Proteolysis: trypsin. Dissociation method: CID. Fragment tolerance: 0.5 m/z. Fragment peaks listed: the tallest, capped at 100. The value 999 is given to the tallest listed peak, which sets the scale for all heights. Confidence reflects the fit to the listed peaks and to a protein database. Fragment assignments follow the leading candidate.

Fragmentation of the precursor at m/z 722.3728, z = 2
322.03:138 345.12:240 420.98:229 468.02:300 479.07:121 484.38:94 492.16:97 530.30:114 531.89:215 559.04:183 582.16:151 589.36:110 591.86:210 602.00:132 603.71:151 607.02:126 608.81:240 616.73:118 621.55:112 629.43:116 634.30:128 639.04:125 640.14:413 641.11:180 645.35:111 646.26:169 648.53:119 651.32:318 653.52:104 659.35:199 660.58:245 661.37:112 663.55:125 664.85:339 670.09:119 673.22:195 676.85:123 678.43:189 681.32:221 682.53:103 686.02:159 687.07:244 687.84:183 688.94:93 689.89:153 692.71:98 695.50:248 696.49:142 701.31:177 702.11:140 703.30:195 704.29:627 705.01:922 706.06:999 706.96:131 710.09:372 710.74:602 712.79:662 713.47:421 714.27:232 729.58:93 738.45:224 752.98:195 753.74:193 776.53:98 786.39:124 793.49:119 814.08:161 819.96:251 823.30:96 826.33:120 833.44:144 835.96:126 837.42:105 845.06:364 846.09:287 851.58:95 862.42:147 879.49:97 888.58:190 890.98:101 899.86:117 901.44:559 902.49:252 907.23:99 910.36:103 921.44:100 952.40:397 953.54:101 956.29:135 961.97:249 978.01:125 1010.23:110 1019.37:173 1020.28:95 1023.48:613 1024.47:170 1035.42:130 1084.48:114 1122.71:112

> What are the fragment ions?
651.32: y5+ | 738.45: y6+ +S | 837.42: y7+ +V | 952.40: y8+ +D | 1023.48: y9+ +A | 1122.71: y10+ +V | 322.03: b3+ +SYA | 420.98: b4+ +V | 492.16: b5+ +A | 706.06: b7+ +DV | 956.29: b9+ +SY | 713.47: prec-H2O++ | 706.96: b7+ M+1 | 953.54: y8+ M+1 | 1024.47: y9+ M+1

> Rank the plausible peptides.
* SYAVADVSYDLLK 0.99

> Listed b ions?
b3, b4, b5, b7 and b9.

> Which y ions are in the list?
y5, y6, y7, y8, y9 and y10.